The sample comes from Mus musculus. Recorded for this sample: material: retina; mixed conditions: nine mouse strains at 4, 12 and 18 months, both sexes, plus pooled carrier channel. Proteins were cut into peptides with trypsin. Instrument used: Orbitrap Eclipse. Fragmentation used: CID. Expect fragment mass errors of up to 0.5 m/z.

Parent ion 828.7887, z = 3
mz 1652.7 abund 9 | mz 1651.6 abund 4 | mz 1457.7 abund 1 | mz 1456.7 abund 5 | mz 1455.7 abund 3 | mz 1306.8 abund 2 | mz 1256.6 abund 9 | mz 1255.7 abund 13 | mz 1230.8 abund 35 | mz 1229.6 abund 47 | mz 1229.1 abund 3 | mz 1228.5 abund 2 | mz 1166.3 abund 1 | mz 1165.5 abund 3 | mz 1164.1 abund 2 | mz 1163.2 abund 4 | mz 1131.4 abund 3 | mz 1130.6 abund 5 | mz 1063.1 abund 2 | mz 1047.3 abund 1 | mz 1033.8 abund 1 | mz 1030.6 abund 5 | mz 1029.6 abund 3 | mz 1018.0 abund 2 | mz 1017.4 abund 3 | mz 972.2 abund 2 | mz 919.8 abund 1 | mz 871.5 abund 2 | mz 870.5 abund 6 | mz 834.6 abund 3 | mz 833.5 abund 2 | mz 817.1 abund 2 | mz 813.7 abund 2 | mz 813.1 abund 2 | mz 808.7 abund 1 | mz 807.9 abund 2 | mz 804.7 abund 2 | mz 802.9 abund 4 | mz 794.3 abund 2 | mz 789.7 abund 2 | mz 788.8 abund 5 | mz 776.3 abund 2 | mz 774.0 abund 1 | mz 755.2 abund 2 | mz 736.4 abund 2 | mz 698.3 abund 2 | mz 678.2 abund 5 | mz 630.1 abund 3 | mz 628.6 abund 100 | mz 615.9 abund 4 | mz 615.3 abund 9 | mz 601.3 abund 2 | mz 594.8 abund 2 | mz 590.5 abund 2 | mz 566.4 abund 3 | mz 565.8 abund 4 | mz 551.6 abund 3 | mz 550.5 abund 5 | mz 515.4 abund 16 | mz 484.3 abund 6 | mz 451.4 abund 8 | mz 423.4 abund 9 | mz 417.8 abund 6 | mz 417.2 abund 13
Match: [TMTpro]-WTYDPYVPEPVPWVK[TMTpro]
How sure: very strong, 99%
Modifications: a TMTpro tag on the N-terminus and a TMTpro tag on K15
Molecular formula: C110[13C]14H176N20[15N]4O29
Monoisotopic mass: 2483.3386 Da
Mass error: +2.3 ppm
Share of listed intensity explained: 69%
Cleavages seen: 8 of 14
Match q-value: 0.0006
Species: Mus musculus
Observed mass: 2483.344 Da
Residues the ladder does not order: W1-D4, P5-Y6, P8-E9, P10-V11
Ions assigned: 451.4 = y1 | 550.5 = y2 | 736.4 = y3 | 417.2 = y4++ | 1029.6 = y6 | 515.4 = y6++ | 1255.7 = y8 | 628.6 = y8++ | 678.2 = y9++ | 807.9 = y11++ | 870.5 = b4 | 1130.6 = b6 | 1229.6 = b7 | 615.3 = b7++ | 1455.7 = b9 | 871.5 = b4 iso1 | 1131.4 = b6 iso1 | 1230.8 = b7 iso1 | 1256.6 = y8 iso1